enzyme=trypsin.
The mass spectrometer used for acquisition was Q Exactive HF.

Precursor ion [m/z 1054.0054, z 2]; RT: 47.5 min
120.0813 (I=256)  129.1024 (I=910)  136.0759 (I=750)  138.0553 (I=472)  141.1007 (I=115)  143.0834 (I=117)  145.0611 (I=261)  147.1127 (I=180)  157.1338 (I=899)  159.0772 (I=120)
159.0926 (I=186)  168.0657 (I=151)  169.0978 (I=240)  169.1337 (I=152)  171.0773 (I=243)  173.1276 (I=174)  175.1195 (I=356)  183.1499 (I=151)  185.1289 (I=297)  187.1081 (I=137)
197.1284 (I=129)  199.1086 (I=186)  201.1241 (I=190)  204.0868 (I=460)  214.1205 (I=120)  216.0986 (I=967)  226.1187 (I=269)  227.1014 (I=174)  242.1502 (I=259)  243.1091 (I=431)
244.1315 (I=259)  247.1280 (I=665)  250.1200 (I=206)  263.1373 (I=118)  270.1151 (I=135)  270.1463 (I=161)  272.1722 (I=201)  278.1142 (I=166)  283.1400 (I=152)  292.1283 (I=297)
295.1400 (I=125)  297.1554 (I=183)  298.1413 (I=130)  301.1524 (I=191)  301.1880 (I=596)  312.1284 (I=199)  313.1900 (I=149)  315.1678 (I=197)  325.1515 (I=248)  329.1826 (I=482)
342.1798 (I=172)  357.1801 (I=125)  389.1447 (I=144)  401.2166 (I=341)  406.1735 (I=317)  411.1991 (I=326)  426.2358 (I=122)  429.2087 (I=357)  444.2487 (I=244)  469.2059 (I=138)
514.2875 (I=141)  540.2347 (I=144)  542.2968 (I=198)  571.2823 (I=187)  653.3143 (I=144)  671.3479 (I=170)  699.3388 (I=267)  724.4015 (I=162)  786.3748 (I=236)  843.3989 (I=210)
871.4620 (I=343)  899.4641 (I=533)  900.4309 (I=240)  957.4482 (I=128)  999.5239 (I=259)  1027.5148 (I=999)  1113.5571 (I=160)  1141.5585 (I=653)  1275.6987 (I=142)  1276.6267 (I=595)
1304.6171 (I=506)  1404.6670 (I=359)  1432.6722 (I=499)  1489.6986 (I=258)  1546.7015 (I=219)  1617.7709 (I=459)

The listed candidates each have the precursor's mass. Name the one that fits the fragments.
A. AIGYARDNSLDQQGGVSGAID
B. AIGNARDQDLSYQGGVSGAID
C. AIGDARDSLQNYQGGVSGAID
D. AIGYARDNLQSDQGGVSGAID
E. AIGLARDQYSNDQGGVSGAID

AIGDARDSLQNYQGGVSGAID, option C.

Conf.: very high, 99%
Fragment annotation: y2 at 247.1280 | b2 at 185.1289 | b3 at 242.1502 | b4 at 357.1801 | b7 at 699.3388 | b8 at 786.3748 | b9 at 899.4641 | b10 at 1027.5148 | b11 at 1141.5585 | b11++ at 571.2823 | b12 at 1304.6171 | b13 at 1432.6722 | b14 at 1489.6986 | b15 at 1546.7015 | a2 at 157.1338 | a4 at 329.1826 | a7 at 671.3479 | a9 at 871.4620 | a10 at 999.5239 | a11 at 1113.5571 | a12 at 1276.6267 | int SGA at 216.0986 | int QGG at 243.1091 | int GGVS at 301.1524 | int VSGA at 315.1678 | int QNY at 406.1735 | Imm-Y at 136.0759